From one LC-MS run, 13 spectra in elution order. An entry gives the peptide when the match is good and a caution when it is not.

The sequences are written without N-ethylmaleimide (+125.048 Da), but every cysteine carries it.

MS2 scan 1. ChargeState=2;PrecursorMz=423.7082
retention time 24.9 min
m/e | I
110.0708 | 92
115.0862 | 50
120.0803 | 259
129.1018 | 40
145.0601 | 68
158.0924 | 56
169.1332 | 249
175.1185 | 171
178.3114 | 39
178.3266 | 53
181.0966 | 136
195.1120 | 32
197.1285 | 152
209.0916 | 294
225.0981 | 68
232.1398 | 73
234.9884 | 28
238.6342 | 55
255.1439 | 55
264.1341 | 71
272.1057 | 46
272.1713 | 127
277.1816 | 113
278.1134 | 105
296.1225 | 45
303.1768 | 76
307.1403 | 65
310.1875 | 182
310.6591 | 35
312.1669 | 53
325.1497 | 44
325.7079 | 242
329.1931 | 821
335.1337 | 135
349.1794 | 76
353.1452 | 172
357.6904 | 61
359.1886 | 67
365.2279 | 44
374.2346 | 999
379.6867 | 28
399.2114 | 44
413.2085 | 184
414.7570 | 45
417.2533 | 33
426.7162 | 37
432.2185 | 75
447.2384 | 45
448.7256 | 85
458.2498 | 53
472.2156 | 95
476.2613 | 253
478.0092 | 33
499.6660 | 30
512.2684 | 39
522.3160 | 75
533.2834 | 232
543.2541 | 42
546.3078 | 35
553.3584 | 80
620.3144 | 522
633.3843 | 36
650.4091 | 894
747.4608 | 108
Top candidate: EPSGFGPR
Conf.: confident
Next best: nothing close
Matched intensity: 38%
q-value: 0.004
Residues the ladder does not order: none
Peak labels: 120.08 imm F | 158.09 y1-NH3 | 175.12 y1 | 209.09 b2-H2O | 238.63 y4(2+) | 255.14 y2-NH3 | 272.17 y2 | 296.12 b3-H2O | 310.66 y6(2+) | 312.17 y3-NH3 | 329.19 y3 | 353.15 b4-H2O | 359.19 y7(2+) | 458.25 y4-H2O | 476.26 y4 | 533.28 y5 | 543.25 internal PSGFGP | 620.31 y6

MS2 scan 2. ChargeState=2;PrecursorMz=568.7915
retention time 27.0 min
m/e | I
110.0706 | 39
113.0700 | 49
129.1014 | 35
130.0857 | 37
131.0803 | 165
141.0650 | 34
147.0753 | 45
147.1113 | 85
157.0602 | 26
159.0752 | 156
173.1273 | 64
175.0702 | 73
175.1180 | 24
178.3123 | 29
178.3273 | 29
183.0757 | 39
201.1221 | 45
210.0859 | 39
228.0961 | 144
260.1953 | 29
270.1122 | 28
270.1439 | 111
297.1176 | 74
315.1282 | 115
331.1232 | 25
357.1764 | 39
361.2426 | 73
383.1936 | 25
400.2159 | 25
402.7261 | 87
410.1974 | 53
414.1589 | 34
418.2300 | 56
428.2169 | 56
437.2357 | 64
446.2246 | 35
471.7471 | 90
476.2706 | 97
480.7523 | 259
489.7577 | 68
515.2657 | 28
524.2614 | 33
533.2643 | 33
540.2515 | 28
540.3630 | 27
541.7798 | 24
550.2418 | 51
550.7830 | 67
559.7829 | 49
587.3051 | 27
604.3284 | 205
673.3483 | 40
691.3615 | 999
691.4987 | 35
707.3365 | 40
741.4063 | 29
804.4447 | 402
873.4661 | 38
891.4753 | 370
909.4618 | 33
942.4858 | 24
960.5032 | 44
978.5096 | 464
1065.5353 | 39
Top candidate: unidentified

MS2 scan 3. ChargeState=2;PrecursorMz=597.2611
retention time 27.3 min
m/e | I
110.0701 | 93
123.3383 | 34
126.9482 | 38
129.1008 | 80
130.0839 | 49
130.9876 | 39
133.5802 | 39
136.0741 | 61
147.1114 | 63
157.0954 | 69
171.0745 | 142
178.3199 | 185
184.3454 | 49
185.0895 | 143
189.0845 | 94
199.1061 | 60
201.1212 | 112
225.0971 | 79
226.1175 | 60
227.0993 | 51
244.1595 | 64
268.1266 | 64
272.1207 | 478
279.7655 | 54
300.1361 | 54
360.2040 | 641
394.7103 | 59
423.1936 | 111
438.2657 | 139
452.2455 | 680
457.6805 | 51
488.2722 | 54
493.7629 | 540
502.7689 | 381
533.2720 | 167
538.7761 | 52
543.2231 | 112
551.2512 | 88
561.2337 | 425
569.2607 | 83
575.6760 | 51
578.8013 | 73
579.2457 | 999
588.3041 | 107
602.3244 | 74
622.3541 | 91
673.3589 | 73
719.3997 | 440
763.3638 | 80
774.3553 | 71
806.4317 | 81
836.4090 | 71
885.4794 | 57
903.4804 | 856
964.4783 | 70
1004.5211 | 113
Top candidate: no peptide assigned

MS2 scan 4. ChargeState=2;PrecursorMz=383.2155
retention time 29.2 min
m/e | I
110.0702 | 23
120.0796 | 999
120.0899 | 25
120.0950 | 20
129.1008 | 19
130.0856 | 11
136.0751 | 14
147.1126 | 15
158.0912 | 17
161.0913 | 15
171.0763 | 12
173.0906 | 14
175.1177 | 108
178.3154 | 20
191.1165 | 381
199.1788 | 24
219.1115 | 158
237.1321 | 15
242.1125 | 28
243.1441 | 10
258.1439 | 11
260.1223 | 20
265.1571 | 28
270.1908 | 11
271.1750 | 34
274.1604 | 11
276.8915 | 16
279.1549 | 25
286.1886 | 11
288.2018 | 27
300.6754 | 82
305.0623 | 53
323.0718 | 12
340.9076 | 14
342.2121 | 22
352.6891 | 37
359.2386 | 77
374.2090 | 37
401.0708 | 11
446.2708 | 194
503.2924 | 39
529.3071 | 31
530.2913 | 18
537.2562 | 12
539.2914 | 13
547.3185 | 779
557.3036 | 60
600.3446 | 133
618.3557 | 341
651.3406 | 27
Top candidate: FATSAIR
Conf.: probable
Next best: nothing close
Matched intensity: 86%
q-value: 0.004
Residues the ladder does not order: none
Peak labels: 120.08 imm F | 158.09 y1-NH3 | 173.09 internal AT | 175.12 y1 | 191.12 a2 | 219.11 b2 | 242.11 internal ATS-H2O | 260.12 internal ATS | 265.16 y5-H2O(2+) | 270.19 y2-H2O | 271.18 y2-NH3 | 274.16 y5(2+) | 288.20 y2 | 300.68 y6-H2O(2+) | 342.21 y3-NH3 | 359.24 y3 | 374.21 precursor-H2O(2+) | 446.27 y4 | 529.31 y5-H2O | 530.29 y5-NH3 | 547.32 y5 | 600.34 y6-H2O | 618.36 y6

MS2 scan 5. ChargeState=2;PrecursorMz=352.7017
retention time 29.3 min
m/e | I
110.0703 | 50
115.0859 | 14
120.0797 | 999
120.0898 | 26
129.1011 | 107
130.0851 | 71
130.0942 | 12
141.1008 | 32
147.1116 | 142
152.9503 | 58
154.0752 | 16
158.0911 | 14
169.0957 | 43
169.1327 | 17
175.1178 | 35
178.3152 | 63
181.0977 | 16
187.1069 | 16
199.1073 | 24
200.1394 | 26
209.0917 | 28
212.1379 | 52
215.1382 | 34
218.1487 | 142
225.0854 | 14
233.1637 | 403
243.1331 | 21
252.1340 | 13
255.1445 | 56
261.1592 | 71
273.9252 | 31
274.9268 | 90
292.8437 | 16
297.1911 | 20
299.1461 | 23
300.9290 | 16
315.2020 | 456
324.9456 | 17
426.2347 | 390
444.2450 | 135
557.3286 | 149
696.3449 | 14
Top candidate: no peptide assigned

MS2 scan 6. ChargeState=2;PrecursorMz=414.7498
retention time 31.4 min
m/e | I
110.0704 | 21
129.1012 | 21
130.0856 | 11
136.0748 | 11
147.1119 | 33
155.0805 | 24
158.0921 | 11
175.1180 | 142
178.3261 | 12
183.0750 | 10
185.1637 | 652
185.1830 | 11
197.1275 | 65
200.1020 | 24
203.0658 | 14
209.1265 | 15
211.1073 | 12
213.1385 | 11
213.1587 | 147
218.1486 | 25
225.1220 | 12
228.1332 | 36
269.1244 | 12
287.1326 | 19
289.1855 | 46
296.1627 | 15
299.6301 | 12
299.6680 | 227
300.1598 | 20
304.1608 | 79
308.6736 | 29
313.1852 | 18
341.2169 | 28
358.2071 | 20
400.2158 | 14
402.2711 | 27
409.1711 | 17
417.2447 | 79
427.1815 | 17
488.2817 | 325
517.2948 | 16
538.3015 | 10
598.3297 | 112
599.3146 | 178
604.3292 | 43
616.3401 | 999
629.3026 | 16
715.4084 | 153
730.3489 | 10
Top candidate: LVQALER
Conf.: probable
Next best: nothing close
Matched intensity: 86%
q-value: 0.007
Residues the ladder does not order: none
Peak labels: 158.09 y1-NH3 | 175.12 y1 | 185.16 a2 | 200.10 internal QA | 213.16 b2 | 228.13 internal VQ | 287.13 y2-NH3 | 299.67 y5-H2O(2+) | 300.16 y5-NH3(2+) | 304.16 y2 | 308.67 y5(2+) | 313.19 internal QAL | 341.22 b3 | 358.21 y6(2+) | 400.22 y3-NH3 | 417.24 y3 | 488.28 y4 | 598.33 y5-H2O | 599.31 y5-NH3 | 616.34 y5 | 715.41 y6

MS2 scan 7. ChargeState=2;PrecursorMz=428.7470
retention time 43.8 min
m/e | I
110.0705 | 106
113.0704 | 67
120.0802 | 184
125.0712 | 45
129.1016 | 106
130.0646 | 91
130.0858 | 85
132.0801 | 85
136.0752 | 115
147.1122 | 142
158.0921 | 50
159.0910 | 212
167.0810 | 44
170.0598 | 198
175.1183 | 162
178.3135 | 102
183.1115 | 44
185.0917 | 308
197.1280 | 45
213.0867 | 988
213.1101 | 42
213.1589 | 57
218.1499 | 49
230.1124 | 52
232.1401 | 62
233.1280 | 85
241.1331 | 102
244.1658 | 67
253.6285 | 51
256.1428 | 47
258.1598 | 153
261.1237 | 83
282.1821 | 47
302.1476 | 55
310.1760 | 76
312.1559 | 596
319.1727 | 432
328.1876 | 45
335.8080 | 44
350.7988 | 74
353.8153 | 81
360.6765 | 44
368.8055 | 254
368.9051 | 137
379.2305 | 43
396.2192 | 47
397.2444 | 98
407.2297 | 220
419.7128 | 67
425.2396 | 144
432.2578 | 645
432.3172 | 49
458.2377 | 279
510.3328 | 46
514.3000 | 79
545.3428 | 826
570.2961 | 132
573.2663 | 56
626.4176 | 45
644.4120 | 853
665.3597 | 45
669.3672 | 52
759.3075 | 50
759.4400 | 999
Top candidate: unidentified

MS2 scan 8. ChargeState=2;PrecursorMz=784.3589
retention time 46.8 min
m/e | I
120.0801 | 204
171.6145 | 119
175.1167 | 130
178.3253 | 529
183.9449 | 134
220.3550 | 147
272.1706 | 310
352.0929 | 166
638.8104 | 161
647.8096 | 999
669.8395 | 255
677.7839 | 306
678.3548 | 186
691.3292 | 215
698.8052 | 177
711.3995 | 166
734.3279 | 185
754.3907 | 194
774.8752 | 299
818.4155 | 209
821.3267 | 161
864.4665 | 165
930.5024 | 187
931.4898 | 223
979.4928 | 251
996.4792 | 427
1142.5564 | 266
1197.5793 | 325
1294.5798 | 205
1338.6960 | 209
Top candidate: GESPSNGGGFGSYVPR
Conf.: probable
Next best: nothing close
Matched intensity: 39%
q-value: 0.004
Protein's organism: Rhodotorula toruloides
Residues the ladder does not order: G1-E2, S5-N6, G7-F10, G11-V14
Peak labels: 120.08 imm F | 175.12 y1 | 272.17 y2 | 638.81 y13-H2O(2+) | 647.81 y13(2+) | 678.35 y6 | 691.33 y14(2+) | 996.48 y10 | 1197.58 y12

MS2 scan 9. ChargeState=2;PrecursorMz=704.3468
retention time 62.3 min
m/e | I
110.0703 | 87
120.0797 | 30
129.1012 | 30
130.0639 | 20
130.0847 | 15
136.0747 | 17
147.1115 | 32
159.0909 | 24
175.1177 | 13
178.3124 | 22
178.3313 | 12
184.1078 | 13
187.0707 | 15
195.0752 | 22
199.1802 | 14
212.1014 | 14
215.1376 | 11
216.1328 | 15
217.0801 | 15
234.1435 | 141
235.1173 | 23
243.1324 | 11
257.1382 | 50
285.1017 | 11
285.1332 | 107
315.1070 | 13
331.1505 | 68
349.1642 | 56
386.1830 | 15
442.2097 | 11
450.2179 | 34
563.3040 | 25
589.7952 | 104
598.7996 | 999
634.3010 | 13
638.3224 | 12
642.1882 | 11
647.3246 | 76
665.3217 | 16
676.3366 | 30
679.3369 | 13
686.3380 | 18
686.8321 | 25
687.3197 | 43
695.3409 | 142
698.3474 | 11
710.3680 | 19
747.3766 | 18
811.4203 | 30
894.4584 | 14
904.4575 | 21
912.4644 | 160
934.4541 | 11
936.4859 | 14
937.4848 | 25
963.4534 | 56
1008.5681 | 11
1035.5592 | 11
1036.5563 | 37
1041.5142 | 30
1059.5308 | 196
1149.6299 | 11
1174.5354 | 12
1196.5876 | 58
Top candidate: no confident match

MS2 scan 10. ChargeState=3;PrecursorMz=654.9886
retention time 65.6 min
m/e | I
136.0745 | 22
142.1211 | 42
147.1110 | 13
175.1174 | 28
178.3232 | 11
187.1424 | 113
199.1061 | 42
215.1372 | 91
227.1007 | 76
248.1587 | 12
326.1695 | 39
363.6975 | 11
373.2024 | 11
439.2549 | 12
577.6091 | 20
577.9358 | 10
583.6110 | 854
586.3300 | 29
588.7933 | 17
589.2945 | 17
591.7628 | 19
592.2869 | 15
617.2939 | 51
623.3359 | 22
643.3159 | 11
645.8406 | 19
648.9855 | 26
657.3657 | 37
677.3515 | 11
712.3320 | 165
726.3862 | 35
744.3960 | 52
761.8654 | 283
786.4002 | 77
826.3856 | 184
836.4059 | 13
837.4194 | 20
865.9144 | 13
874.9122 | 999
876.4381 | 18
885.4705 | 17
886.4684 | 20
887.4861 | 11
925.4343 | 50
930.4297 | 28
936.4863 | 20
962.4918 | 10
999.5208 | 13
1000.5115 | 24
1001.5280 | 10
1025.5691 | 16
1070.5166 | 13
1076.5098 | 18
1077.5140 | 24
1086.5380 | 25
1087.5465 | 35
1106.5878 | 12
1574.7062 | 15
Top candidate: ITPEVIQEYEEWRDR
Conf.: confident
Next best: nothing close
Matched intensity: 79%
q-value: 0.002
Residues the ladder does not order: I6-Q7, E8-D14
Peak labels: 136.07 imm Y | 175.12 y1 | 187.14 a2 | 199.11 internal TP | 215.14 b2 | 227.10 internal PE | 326.17 internal PEV | 439.25 internal PEVI | 583.61 y13(3+) | 591.76 y8(2+) | 617.29 y14(3+) | 648.99 precursor-H2O(3+) | 712.33 y10(2+) | 761.87 y11(2+) | 826.39 y12(2+) | 865.91 y13-H2O(2+) | 874.91 y13(2+) | 925.43 y14(2+)

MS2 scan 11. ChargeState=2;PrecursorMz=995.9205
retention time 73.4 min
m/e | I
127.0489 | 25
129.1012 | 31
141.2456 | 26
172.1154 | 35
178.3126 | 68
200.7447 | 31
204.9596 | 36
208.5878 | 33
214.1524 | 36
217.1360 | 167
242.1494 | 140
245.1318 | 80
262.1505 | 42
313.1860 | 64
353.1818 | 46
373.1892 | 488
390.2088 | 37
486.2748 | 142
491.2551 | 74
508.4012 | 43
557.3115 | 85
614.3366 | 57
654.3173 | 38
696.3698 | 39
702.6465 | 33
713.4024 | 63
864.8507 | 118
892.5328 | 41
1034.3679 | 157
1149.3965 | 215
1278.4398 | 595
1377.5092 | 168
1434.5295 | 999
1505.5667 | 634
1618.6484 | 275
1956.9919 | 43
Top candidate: unknown

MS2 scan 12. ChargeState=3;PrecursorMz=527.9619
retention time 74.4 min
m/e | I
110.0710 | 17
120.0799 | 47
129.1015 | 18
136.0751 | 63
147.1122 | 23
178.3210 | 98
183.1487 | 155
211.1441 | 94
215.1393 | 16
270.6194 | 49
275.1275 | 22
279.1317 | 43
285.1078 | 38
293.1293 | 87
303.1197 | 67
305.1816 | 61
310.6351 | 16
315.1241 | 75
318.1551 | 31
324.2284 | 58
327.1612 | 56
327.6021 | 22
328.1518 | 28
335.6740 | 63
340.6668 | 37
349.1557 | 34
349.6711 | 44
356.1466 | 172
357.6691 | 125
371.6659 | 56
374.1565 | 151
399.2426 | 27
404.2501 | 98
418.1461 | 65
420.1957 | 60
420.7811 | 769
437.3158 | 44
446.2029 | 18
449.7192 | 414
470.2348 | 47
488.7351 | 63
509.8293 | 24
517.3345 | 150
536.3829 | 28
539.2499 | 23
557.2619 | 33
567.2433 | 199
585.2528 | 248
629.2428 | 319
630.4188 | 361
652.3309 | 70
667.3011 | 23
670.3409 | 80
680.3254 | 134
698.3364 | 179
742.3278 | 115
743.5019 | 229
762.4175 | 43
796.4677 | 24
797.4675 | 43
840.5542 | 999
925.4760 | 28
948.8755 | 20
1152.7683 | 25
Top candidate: no peptide assigned

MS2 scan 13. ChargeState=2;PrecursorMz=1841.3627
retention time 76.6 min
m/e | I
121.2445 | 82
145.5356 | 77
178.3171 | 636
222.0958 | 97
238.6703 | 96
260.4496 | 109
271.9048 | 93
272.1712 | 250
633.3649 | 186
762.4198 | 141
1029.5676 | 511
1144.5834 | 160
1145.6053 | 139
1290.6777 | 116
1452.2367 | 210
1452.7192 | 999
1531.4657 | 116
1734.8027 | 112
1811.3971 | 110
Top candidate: SETTDASSPPSASDTTVVSTASNASSVDPAVELTFPR
Conf.: possible
Next best: nothing close
Peak labels: 272.17 y2 | 633.36 y5 | 762.42 y6 | 1029.57 y9 | 1144.58 y10 | 1452.24 y29(2+)

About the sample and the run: The study covers Yarrowia lipolytica and Rhodotorula toruloides. Conditions of this sample: strain: IFO0880; material: cells; method: label-free data-dependent acquisition, Orbitrap Fusion Lumos. Enzyme: trypsin. Spectra were acquired by HCD fragmentation.